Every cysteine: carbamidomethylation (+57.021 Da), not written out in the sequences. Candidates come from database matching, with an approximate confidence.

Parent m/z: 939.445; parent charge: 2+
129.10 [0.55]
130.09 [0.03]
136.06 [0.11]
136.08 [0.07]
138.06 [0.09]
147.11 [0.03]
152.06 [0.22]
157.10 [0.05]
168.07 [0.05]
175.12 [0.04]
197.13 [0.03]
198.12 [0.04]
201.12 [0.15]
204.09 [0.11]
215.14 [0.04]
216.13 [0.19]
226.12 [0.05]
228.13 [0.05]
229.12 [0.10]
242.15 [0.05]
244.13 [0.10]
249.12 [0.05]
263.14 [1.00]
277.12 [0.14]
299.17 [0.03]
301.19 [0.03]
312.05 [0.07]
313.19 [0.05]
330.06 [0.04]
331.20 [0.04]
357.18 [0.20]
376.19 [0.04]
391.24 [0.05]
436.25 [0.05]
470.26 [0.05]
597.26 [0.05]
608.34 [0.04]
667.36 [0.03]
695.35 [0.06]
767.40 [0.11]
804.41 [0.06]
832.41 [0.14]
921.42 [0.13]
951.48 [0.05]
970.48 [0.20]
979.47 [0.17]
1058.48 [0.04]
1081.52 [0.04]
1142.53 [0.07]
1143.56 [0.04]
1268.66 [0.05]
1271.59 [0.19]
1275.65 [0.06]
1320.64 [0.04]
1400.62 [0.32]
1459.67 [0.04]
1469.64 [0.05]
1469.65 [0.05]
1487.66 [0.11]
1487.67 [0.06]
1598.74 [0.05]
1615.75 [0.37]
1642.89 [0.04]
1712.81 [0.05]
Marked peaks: y2 263.14, y3 391.24, b2 157.10, b3 244.13, b7 695.35, b8 832.41, b9 979.47, b10 1142.53, b11 1271.59, b12 1400.62, b13 1487.66, b14 1615.75, b15 1712.81, b3-H2O 226.12, b13-H2O 1469.64, a2 129.10, a3 216.13, a7 667.36, a8 804.41, a9 951.48, a13 1459.67, int(SL) 201.12, int(SKP) 313.19, Imm-Y 136.08
Call: GVSLSNHHFYEESKPF (0.99)
Mods: none
Formula: C86H120N22O26
Calculated mass: 1876.8744 Da
Matched intensity: 59%
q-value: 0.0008
Protein match: Glucosidase 2 subunit beta (Prkcsh, O08795)
Protein positions: 22-37
Species: Mus musculus
Residues whose order the peaks leave open: G1-V2, L4-H7

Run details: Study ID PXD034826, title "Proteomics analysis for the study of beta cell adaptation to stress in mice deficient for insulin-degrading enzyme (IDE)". Species sampled: Mus musculus. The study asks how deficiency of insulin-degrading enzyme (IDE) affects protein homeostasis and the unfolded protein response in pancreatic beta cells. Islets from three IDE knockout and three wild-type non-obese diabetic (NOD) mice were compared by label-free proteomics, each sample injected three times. Conditions of this sample: strain: NOD; material: pancreatic islets. Protease used: trypsin. MS/MS acquired on timsTOF. Fragment m/z values are singly charged equivalents where a charge could be assigned, and as recorded otherwise.